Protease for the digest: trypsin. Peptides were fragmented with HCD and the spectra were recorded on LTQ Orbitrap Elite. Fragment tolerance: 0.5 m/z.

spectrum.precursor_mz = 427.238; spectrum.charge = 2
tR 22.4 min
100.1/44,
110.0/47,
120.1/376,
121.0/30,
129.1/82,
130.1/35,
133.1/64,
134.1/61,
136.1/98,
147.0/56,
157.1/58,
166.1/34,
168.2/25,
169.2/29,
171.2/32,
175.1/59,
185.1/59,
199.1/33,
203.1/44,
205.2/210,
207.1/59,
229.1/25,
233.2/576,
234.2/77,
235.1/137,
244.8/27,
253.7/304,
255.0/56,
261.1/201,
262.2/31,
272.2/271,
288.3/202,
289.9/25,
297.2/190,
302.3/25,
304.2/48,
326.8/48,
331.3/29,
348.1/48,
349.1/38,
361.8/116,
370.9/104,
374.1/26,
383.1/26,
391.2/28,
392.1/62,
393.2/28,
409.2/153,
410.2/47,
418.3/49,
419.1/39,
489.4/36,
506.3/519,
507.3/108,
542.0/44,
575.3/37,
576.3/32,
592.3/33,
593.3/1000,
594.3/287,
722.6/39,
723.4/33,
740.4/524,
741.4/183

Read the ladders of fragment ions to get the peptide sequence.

Precursor: m/z 427.238; charge: 2+; neutral mass: 852.461 Da.

In the y series, reading runs from the C-terminus and begins at water plus a proton (19.018):
y1 175.1: +156.1 = R
y2 272.2: +97.1 = P
y3 409.2: +137.0 = H
y4 506.3: +97.1 = P
y5 593.3: +87.0 = S
y6 740.4: +147.1 = F
Intact peptide (MH+) less the final y ion: 113.1 = L/I

In the b series, reading runs from the N-terminus and begins at a proton (1.007):
b2 261.1: +260.1 = tentatively E + M, or F + L/I, or L/I + M(+15.99), or P + Y, order unknown
b3 348.1: +87.0 = S

The matched peptide is IFSPHPR, calculated mass 852.461 Da. Note that the steps do not separate L from I.

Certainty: 99%
Peak annotations: immonium H = 110.0, immonium F = 120.1, y1-18 = 157.1, y1 = 175.1, a2 = 233.2, y4(2+) = 253.7, b2 = 261.1, y2 = 272.2, y5-18(2+) = 288.3, y5(2+) = 297.2, b3 = 348.1, y6-18(2+) = 361.8, y6(2+) = 370.9, y3 = 409.2, y3 13C = 410.2, y4-17 = 489.4, y4 = 506.3, y4 13C = 507.3, y5-18 = 575.3, y5 = 593.3, y5 13C = 594.3, y6 = 740.4, y6 13C = 741.4